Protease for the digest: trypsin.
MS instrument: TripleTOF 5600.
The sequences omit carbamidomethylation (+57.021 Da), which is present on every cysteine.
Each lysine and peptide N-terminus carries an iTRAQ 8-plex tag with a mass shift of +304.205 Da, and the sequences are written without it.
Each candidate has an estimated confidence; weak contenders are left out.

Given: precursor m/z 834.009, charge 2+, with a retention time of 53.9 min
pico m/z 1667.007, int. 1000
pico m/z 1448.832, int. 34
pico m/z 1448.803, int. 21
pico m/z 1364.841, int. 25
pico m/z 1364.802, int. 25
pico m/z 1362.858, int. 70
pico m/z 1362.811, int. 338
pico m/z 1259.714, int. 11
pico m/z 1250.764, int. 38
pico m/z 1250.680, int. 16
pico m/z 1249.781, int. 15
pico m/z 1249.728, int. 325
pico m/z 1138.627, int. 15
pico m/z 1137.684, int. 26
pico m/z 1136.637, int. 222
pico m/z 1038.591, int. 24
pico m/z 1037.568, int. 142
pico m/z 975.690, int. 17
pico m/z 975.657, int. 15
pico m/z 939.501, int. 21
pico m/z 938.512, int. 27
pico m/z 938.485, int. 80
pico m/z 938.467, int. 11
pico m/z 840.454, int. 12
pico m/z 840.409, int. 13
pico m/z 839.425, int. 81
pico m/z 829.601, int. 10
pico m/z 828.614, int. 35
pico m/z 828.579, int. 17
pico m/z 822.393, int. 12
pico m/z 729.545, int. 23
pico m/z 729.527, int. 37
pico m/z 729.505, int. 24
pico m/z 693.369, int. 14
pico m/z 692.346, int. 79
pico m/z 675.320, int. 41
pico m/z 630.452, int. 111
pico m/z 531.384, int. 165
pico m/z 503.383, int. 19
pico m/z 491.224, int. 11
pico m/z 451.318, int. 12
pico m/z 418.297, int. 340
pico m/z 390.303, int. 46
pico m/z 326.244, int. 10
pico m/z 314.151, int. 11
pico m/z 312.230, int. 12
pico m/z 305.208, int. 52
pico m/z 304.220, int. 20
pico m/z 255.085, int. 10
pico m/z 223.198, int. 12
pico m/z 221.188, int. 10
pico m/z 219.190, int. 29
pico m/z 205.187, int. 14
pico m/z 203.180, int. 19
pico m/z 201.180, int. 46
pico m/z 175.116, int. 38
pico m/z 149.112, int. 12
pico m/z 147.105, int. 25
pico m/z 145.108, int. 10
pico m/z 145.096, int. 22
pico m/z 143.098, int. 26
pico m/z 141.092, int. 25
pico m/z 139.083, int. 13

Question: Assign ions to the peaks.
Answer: y1 = 175.116, y6 = 692.346, y8 = 938.467, b1 = 418.297, b2 = 531.384, b3 = 630.452, b4 = 729.527, b5 = 828.579, b6 = 975.657, y4-NH3 = 491.224, y6-NH3 = 675.320, y7-NH3 = 822.393, a1 = 390.303, a2 = 503.383, int(IVV) = 312.230

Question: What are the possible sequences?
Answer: LIVVVFPSFGER (firm)

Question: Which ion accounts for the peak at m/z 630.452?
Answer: m/z 630.452 corresponds to b3, i.e. the first 3 residues (LIV), charge 1+.

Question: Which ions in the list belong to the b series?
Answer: b1, b2, b3, b4, b5 and b6.

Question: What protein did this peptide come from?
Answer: Cysteine synthase (Ahy_A09g044323, A0A445BK32), residues 293 to 304; it is shared, with other genes numbering 1.